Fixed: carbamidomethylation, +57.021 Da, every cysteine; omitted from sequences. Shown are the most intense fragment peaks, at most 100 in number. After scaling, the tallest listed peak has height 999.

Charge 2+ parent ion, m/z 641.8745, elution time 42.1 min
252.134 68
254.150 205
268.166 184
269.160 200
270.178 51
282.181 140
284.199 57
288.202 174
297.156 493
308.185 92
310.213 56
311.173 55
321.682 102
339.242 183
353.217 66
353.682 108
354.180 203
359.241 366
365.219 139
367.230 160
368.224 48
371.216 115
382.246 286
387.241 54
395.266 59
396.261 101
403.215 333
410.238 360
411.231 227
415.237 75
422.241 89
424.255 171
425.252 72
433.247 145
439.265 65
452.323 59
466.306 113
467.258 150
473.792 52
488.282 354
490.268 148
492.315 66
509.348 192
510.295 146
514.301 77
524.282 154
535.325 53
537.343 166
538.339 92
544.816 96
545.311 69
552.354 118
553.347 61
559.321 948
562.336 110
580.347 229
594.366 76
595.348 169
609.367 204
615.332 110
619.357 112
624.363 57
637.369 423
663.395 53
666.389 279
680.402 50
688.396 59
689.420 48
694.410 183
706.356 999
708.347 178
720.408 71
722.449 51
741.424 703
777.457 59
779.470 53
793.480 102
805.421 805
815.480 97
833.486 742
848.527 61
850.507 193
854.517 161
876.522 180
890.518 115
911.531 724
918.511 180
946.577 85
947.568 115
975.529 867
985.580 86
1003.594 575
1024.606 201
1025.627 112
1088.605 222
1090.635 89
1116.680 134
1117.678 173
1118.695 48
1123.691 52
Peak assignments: {"433.247": "y4", "490.268": "y5", "688.396": "y7", "282.181": "b3", "395.266": "b4", "466.306": "b5", "595.348": "b6", "694.410": "b7", "793.480": "b8", "850.507": "b9", "947.568": "b10", "415.237": "y4-H2O"}
Sequences that fit: {"LAPLAEVVGPLFG": 0.90}
Calculated monoisotopic mass: 1281.7333 Da
Precursor mass error: +0.9 ppm
Backbone bonds with an ion: 8 of 12
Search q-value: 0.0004
Observed mass: 1281.734 Da
Stretches of unproven order: L1-P3, L11-G13

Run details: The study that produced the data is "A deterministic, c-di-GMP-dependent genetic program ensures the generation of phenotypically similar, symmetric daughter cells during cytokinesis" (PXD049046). The sample is from Myxococcus xanthus. Recorded for this sample: material: cells; treatment: biotin 100 µM and cephalexin 35 µg/ml; time: 4 h; medium: 1% CTT liquid medium; extract: streptavidin enrichment of biotinylated proteins, on-bead tryptic digest. The digestion used trypsin. Acquired on Orbitrap Exploris 480 with HCD.